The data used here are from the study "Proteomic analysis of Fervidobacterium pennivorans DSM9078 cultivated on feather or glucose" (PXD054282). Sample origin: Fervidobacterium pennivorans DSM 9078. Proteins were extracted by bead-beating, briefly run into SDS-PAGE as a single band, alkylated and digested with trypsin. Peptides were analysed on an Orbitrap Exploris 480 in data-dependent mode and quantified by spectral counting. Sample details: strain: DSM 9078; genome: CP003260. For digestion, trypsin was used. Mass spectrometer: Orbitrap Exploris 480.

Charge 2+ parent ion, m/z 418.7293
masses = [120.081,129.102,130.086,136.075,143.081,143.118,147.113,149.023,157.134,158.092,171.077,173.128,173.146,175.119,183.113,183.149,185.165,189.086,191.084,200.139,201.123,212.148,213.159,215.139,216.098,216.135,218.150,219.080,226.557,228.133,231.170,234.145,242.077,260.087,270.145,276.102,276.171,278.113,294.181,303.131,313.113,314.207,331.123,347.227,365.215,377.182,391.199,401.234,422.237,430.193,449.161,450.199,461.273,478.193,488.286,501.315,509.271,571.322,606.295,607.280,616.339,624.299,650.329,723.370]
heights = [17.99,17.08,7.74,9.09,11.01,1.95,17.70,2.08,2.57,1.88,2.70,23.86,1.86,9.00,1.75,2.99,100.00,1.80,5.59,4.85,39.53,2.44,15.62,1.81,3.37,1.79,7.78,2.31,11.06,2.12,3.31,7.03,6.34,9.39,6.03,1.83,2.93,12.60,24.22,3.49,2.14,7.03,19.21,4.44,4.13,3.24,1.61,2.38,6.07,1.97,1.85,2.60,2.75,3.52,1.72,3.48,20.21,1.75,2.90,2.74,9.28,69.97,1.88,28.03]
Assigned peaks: 147.113: y1 +K, 294.181: y2 +F, 365.215: y3 +A, 422.237: y4 +G, 509.271: y5 +S, 624.299: y6 +D, 723.370: y7 +V, 213.159: b2 +LV, 129.102: y1-H2O, 130.086: y1-NH3, 276.171: y2-H2O, 185.165: a2, 216.098: int SGA, 242.077: int DSG-H2O, 260.087: int DSG, 331.123: int DSGA, 120.081: F immonium
Putative peptide: LVDSGAFK, almost certain
Mods: none
Molecular formula: C38H61N9O12
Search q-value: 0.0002
Measured neutral mass: 835.444 Da